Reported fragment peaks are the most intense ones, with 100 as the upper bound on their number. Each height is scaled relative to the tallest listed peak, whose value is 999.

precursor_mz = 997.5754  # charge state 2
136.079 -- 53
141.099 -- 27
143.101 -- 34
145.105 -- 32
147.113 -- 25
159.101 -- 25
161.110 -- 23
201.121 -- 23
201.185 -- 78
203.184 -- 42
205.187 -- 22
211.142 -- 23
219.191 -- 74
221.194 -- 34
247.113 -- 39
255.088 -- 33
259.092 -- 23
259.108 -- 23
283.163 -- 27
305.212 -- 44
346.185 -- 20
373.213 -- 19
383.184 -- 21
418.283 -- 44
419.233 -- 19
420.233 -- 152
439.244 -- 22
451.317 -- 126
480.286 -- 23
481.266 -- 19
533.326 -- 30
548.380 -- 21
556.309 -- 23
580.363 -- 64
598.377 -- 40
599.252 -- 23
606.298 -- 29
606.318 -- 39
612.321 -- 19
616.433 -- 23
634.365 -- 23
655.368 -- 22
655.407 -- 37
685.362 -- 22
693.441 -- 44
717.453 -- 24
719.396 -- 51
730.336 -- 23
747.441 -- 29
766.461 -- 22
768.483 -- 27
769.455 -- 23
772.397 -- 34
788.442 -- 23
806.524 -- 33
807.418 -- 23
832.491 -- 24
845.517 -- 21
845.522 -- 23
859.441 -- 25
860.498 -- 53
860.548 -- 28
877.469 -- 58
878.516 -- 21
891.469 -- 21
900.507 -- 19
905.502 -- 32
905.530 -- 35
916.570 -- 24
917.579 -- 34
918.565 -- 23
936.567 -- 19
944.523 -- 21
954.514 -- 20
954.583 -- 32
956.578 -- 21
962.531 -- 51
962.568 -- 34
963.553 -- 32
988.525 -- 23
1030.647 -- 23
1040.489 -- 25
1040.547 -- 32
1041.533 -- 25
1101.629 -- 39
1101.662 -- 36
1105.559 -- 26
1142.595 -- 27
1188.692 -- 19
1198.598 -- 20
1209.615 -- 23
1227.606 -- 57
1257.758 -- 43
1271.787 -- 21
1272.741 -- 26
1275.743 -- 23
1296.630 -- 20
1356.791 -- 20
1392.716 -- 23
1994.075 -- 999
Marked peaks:
451.317 → y1
598.377 → y2
655.407 → y3
768.483 → y4
954.583 → y5
1188.692 → y7
420.233 → b1
606.318 → b2
719.396 → b3
877.469 → b5
1040.547 → b6
305.212 → cleaved tag
Call: [+304.2054]-DWLSAYWLGFK[+304.2054], probable
PTMs: an iTRAQ 8-plex tag on the N-terminus and an iTRAQ 8-plex tag on K11 | Calculated monoisotopic mass: 1993.0923 Da | Error: +22.0 ppm | Organism: Arachis hypogaea | Observed mass: 1993.136 Da | Stretches of unproven order: none

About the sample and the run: The material is from Arachis hypogaea. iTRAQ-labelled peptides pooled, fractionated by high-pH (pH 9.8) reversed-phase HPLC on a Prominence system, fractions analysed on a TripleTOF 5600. Experimental condition: run type: fraction series; material: shell; extract: high-pH reversed-phase peptide fraction; itraq channels: mixed treatment conditions. Proteins were digested with trypsin. The measurements were made on TripleTOF 5600.